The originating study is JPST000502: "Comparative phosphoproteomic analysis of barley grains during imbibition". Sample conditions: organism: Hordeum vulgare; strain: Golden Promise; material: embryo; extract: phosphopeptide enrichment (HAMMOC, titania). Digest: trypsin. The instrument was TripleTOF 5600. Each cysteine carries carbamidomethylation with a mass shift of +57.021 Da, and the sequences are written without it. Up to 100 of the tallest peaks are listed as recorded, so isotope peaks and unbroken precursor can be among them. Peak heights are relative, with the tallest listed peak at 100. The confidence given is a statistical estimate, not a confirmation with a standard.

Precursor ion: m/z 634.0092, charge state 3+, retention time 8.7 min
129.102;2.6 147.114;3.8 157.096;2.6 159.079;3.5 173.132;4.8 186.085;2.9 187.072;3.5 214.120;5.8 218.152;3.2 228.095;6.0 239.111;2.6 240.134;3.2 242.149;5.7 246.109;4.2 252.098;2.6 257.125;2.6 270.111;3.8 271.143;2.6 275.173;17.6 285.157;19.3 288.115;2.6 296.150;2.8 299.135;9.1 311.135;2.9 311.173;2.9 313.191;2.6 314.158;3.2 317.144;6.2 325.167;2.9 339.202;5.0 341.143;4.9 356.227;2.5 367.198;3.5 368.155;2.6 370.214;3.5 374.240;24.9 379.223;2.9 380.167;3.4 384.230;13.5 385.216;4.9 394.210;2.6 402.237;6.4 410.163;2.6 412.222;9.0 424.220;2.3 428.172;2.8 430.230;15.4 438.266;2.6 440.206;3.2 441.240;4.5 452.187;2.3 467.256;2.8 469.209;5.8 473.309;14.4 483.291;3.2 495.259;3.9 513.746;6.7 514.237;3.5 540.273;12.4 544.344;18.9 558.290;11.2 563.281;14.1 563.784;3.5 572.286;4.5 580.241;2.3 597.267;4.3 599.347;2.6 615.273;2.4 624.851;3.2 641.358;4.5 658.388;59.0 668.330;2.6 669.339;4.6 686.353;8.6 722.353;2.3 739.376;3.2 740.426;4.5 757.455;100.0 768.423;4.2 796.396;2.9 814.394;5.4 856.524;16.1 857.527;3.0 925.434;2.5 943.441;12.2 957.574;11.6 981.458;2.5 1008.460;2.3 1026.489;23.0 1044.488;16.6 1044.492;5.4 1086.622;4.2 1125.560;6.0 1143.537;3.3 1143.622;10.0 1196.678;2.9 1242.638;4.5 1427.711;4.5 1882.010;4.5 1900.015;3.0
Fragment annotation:
147.114 → y1 +K
218.152 → y2 +A
275.173 → y3 +G
374.240 → y4 +V
473.309 → y5 +V
544.344 → y6 +A
658.388 → y7 +N
757.455 → y8 +V
856.524 → y9 +V
957.574 → y10 +T
1086.622 → y11 +E
1143.622 → y12 +G
159.079 → b2 +TG
246.109 → b3 +S
317.144 → b4 +A
430.230 → b5 +L
558.290 → b6 +Q
686.353 → b7 +Q
814.394 → b9 +AG
943.441 → b10 +E
1044.492 → b11 +T
1242.638 → b13 +VV
1427.711 → b15 +NA
129.102 → y1-18
356.227 → y4-18
641.358 → y7-17
740.426 → y8-17
1196.678 → y13-18
228.095 → b3-18
299.135 → b4-18
412.222 → b5-18
540.273 → b6-18
668.330 → b7-18
739.376 → b8-18
796.396 → b9-18
925.434 → b10-18
1026.489 → b11-18
1125.560 → b12-18
402.237 → a5
1900.015 → prec
157.096 → int(VG)
187.072 → int(GE)
214.120 → int(VN)
242.149 → int(LQ)
257.125 → int(QQ)
285.157 → int(VNA)
857.527 → y9 M+1
Top hit: TGSALQQAGETVVNAVVGAK (firm)
Mods: none
Formula: C80H138N24O29
Precursor mass error: -0.2 ppm
Intensity explained: 71%
Cleavages seen: 18 of 19
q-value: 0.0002
Stretches of unproven order: T1-G2